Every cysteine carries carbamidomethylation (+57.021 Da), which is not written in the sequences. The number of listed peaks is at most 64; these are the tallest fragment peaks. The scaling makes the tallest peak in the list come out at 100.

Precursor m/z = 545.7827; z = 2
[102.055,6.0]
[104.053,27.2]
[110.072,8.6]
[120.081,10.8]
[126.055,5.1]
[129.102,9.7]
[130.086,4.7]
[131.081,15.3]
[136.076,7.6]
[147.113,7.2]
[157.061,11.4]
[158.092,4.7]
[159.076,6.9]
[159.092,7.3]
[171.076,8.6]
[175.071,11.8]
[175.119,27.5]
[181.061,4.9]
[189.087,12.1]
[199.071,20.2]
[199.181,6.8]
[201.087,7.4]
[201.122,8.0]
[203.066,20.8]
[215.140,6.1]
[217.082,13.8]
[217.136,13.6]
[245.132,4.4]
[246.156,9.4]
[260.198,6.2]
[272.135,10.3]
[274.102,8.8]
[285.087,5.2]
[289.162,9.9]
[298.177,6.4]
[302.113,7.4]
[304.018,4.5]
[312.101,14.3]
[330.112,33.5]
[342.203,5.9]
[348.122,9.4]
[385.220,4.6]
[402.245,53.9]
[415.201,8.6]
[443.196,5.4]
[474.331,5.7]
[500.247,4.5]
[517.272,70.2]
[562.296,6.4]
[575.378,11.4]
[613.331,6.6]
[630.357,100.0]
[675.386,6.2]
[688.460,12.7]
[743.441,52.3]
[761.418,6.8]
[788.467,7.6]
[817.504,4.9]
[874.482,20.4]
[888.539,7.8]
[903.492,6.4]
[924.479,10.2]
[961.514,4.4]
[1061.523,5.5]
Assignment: ESMLLDINR
Estimated confidence: 0.99
Also possible: nothing close
PTMs: none
Formula: C45H79N13O16S
Theoretical neutral mass: 1089.5488 Da
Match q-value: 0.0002
Source protein: Cytochrome c oxidase accessory protein CcoG (ccoG, A0AAI8MKM7)
Residues the ladder does not order: none
Identified fragments: y5 630.357 | y4 517.272 | y3 402.245 | y6 743.441 | b3-H2O 330.112 | y1 175.119 | immonium M 104.053 | y7 874.482 | b2-H2O 199.071 | b2 217.082 | int ML-CO 217.136 | a2 189.087 | y2-NH3 272.135 | y2 289.162 | b3 348.122 | y5-NH3 613.331 | a1 102.055 | int LLD 342.203 | b4-H2O 443.196 | y1-NH3 158.092 | y3-NH3 385.220 | y4-NH3 500.247 | int ML 245.132 | y8 961.514
Apparently also in the isolation window: SDAEITTLLK, 2+, precursor 545.80. Ions: y1 147.113 | b2 203.066 | y2 260.198 | b3 274.102 | y4 474.331 | y5 575.378 | y6 688.460 | y7 817.504 | y8 888.539

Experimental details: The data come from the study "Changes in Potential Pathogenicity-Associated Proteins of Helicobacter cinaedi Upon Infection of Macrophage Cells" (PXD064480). The sample was obtained from Helicobacter cinaedi CCUG 18818 = ATCC BAA-847. For digestion, trypsin was used. Tandem mass spectra were obtained on Q Exactive HF.